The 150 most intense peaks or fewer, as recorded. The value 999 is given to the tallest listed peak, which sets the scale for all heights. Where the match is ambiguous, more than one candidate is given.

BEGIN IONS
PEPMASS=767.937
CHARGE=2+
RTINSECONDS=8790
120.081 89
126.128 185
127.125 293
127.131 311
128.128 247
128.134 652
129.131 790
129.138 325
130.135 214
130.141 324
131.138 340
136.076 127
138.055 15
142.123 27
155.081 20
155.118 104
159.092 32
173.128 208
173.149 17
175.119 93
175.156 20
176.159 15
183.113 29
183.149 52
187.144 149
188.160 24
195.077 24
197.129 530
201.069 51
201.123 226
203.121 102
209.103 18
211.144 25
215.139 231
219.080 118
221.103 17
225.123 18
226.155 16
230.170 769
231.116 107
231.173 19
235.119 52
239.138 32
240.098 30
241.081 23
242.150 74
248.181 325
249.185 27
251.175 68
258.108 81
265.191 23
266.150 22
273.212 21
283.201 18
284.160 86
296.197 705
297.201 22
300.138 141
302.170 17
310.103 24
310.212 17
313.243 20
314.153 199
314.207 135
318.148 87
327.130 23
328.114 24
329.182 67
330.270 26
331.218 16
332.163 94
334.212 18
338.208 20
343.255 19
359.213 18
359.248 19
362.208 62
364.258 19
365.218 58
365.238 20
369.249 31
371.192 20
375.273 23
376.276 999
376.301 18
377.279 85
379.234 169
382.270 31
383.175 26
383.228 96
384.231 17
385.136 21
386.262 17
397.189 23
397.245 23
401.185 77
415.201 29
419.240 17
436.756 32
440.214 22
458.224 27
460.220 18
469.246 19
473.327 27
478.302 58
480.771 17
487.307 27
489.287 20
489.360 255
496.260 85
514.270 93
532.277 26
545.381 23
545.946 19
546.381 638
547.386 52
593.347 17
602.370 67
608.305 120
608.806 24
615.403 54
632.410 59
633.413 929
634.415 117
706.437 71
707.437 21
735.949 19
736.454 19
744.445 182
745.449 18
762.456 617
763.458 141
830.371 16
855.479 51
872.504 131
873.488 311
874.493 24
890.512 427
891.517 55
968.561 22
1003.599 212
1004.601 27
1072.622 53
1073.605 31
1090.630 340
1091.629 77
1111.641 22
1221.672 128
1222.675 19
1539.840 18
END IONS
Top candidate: LTVMSLQESGLK(tmt) - 0.99
Chemical formula: C64[13C]4H120N15[15N]O21S
Bond coverage: 10 of 11
Stretches of unproven order: L1-T2
Fragment ions:
m/z 376.276: y1
m/z 489.360: y2
m/z 546.381: y3
m/z 633.413: y4
m/z 762.456: y5
m/z 890.512: y6
m/z 1003.599: y7
m/z 1090.630: y8
m/z 1221.672: y9
m/z 215.139: b2
m/z 314.207: b3
m/z 532.277: b5
m/z 359.248: y1-NH3
m/z 615.403: y4-H2O
m/z 744.445: y5-H2O
m/z 872.504: y6-H2O
m/z 873.488: y6-NH3
m/z 436.756: y6-H2O++
m/z 1072.622: y8-H2O
m/z 1073.605: y8-NH3
m/z 197.129: b2-H2O
m/z 296.197: b3-H2O
m/z 514.270: b5-H2O
m/z 187.144: a2
m/z 173.128: internal TV-CO
m/z 183.113: internal TV-H2O
m/z 201.069: internal MS-H2O
m/z 201.123: internal TV
m/z 203.121: internal VM-CO
m/z 219.080: internal MS
m/z 231.116: internal VM
m/z 240.098: internal QE-H2O
m/z 242.150: internal LQ
m/z 258.108: internal QE
m/z 300.138: internal VMS-H2O
m/z 314.153: internal TVM-H2O
m/z 318.148: internal VMS
m/z 329.182: internal SLQ
m/z 332.163: internal TVM
m/z 371.192: internal LQE
m/z 458.224: internal SLQE
m/z 460.220: internal MSLQ
m/z 230.170: intact tag
m/z 126.128: tag reporter
m/z 127.125: tag reporter
m/z 127.131: tag reporter
m/z 128.128: tag reporter
m/z 128.134: tag reporter
m/z 129.131: tag reporter
m/z 129.138: tag reporter
m/z 130.135: tag reporter
m/z 130.141: tag reporter
m/z 131.138: tag reporter
m/z 231.173: intact tag 13C
m/z 297.201: b3-H2O 13C
m/z 377.279: y1 13C
m/z 547.386: y3 13C
m/z 634.415: y4 13C
m/z 745.449: y5-H2O 13C
m/z 763.458: y5 13C
m/z 874.493: y6-NH3 13C
m/z 891.517: y6 13C
m/z 1004.601: y7 13C
m/z 1091.629: y8 13C
m/z 1222.675: y9 13C

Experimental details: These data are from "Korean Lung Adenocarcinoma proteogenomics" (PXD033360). The sample derives from Homo sapiens. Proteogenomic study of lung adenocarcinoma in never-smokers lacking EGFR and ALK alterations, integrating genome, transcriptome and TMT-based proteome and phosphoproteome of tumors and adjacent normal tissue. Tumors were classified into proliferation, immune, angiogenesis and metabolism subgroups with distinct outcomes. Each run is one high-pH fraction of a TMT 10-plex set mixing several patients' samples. Recorded for this sample: material: lung tissue; clinical group: never-smoker lung adenocarcinoma without EGFR or ALK alteration; extract: tryptic peptides, high-pH reversed-phase fraction, global proteome; fraction: 21. Proteins were cut into peptides with trypsin. Setup: Q Exactive, HCD.